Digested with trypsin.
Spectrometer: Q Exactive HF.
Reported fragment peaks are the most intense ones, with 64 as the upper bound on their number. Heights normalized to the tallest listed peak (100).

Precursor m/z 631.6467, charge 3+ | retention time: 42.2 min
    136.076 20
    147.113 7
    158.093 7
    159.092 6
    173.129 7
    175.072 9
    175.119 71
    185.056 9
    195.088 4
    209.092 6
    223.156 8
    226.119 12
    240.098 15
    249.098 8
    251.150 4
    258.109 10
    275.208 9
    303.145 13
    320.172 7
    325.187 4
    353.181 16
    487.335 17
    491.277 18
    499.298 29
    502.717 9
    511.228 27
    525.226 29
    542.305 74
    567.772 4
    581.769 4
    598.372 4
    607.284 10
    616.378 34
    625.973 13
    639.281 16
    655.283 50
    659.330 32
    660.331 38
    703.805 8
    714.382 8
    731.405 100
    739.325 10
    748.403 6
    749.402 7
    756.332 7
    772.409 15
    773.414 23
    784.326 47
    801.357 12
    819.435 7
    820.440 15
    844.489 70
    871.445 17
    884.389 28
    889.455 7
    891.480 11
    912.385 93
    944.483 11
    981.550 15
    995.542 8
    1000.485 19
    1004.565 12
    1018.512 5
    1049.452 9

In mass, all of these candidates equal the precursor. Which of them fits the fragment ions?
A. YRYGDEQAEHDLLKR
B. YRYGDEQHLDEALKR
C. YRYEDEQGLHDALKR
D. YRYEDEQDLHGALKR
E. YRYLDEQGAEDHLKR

The answer is B.

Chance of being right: 99%
Identified fragments: 136.076 Y immonium, 158.093 y1-NH3+, 175.119 y1+, 223.156 int. HL-CO, 240.098 int. EQ-H2O, 251.150 int. HL, 258.109 int. EQ, 303.145 b2-NH3+, 320.172 b2+, 487.335 y4+, 491.277 y8++, 525.226 b8++, 581.769 b9++, 598.372 y5-H2O+, 616.378 y5+, 625.973 parent-NH3+++, 639.281 b10++, 655.283 b5+, 703.805 b11++, 714.382 y6-NH3+, 731.405 y6+, 739.325 b12++, 756.332 a6+, 784.326 b6+, 844.489 y7+, 884.389 a7+, 912.385 b7+, 981.550 y8+, 1049.452 b8+